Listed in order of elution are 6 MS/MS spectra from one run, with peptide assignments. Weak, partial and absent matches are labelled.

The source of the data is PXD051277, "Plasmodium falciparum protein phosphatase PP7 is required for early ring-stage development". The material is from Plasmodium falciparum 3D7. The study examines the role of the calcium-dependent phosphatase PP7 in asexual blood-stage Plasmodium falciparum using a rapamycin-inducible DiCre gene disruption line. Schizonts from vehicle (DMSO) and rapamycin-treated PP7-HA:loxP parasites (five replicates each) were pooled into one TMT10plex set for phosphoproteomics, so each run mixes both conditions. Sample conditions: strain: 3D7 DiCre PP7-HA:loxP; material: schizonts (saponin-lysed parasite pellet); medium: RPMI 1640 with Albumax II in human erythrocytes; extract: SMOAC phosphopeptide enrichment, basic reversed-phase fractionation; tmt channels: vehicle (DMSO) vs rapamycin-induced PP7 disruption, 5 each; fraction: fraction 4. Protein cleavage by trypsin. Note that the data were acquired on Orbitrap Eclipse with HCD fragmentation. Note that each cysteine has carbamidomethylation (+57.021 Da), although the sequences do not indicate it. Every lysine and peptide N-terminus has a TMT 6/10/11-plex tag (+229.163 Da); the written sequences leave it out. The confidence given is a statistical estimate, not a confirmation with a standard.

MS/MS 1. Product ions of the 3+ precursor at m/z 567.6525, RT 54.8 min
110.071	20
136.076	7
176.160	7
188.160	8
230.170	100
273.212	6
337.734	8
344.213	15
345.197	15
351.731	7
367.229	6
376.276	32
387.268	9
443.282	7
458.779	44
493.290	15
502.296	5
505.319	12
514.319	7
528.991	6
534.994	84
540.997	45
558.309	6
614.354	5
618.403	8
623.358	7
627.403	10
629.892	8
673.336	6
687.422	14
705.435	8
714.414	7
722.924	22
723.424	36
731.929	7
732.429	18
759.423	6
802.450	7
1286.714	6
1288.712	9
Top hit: DKVN(deam)S(ph)IEK (0.90)
Explained peaks: 230.17: whole tag; 344.21: y4-H3PO4 2+; 345.20: b1; 351.73: b2 2+; 376.28: y1; 458.78: b4 2+; 493.29: b5-H3PO4 2+; 505.32: y2; 534.99: p-H3PO4 3+; 614.35: b7-H3PO4 2+; 618.40: y3; 629.89: y7-H3PO4 2+; 687.42: y4-H3PO4; 802.45: y5-H3PO4

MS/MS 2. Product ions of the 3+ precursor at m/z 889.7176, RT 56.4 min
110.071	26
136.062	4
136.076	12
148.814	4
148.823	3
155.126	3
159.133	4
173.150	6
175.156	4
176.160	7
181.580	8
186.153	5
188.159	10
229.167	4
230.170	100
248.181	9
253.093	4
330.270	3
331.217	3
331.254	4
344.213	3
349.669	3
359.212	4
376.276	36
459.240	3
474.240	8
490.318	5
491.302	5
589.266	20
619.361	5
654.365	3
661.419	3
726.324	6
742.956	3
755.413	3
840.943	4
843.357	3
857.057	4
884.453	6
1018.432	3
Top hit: EDDHYERSY(ph)YDETYDK at M+1 (0.35); or EDDHYERSYY(ph)DETYDK at M+1 (0.30); or EDDHYERS(ph)YYDETYDK at M+1 (0.30)
Positional isomers that this scan does not fully resolve.
Explained peaks for the leading candidate: 110.07: immonium H; 136.08: immonium Y; 230.17: whole tag; 331.22: a1; 359.21: b1; 376.28: y1; 474.24: b2; 491.30: y2; 589.27: b3; 654.37: y3; 726.32: b4; 755.41: y4; 884.45: y5; 1018.43: b6

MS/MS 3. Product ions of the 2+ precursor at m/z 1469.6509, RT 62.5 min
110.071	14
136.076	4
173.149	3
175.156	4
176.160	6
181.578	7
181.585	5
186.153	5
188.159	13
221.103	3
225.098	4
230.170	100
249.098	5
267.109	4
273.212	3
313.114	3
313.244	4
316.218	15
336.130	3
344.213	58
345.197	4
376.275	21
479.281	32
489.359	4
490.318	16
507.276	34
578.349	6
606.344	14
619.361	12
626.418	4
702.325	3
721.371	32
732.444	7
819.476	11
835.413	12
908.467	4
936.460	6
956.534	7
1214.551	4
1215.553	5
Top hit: NYVDNTYDNNS(ph)NEEHSIENK at M+1 (0.95)
Explained peaks: 110.07: immonium H; 136.08: immonium Y; 225.10: internal HS; 230.17: whole tag; 249.10: internal EH-H2O; 267.11: internal EH; 316.22: a1; 344.21: b1; 376.28: y1; 479.28: a2; 490.32: y2; 507.28: b2; 578.35: a3; 606.34: b3; 619.36: y3; 721.37: b4; 732.44: y4; 819.48: y5; 835.41: b5; 908.47: a6; 936.46: b6; 956.53: y6; 1214.55: b8; 1215.55: b8 13C

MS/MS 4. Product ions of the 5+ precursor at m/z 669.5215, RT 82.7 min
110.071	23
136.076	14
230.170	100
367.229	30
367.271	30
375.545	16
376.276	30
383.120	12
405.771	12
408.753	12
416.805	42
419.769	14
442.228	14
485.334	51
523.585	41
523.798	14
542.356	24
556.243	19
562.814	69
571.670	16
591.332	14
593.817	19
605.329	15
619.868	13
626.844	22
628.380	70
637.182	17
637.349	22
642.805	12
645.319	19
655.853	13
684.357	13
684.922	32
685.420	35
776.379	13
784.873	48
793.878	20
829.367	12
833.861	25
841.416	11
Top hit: HYDS(ph)DKS(ph)S(ph)EDIIGDNHVKK (0.95)
Explained peaks: 110.07: immonium H; 136.08: immonium Y; 230.17: whole tag; 367.23: b1; 367.27: y2 2+; 376.28: y1; 416.81: y3 2+; 485.33: y4 2+; 542.36: y5 2+; 593.82: b6-H3PO4 2+; 619.87: y7-NH3 2+; 628.38: y7 2+; 642.81: b6 2+; 645.32: b3; 684.92: y8 2+; 685.42: y8 2+ 13C; 829.37: b5-H3PO4

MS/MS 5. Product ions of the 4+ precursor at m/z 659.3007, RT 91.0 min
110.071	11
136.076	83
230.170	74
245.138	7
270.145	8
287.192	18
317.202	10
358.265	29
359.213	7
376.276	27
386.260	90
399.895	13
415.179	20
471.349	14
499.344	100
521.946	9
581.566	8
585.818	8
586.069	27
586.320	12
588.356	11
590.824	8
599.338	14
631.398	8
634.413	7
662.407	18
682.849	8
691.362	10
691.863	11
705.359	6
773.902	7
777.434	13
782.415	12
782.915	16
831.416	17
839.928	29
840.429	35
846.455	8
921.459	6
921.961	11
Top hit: GVLYDS(ph)LS(ph)DS(ph)YNYRRK (0.70)
Explained peaks: 136.08: immonium Y; 230.17: whole tag; 287.19: b1; 358.27: a2; 376.28: y1; 386.26: b2; 471.35: a3; 499.34: b3; 599.34: y7-H3PO4 2+; 634.41: a4; 662.41: b4; 777.43: b5; 846.46: b6-H3PO4

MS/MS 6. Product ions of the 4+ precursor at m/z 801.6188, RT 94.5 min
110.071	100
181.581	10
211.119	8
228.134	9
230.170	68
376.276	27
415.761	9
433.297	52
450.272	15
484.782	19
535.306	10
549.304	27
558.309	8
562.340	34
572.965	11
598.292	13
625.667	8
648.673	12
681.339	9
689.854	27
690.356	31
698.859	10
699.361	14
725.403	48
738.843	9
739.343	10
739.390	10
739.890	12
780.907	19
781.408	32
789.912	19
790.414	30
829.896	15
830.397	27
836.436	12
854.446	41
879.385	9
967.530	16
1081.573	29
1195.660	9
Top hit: EKNS(ph)S(ph)EPS(ph)DVTHINIEYEGK (0.35); or EKNS(ph)S(ph)EPSDVT(ph)HINIEYEGK (0.30); or EKNS(ph)SEPS(ph)DVT(ph)HINIEYEGK (0.25)
Positional isomers that this scan does not fully resolve.
Explained peaks for the leading candidate: 110.07: immonium H; 228.13: internal IN; 230.17: whole tag; 376.28: y1; 415.76: b3 2+; 433.30: y2; 450.27: b4-H3PO4 2+; 562.34: y3; 598.29: b6-H3PO4 2+; 725.40: y4; 836.44: y5-H2O; 854.45: y5; 967.53: y6; 1081.57: y7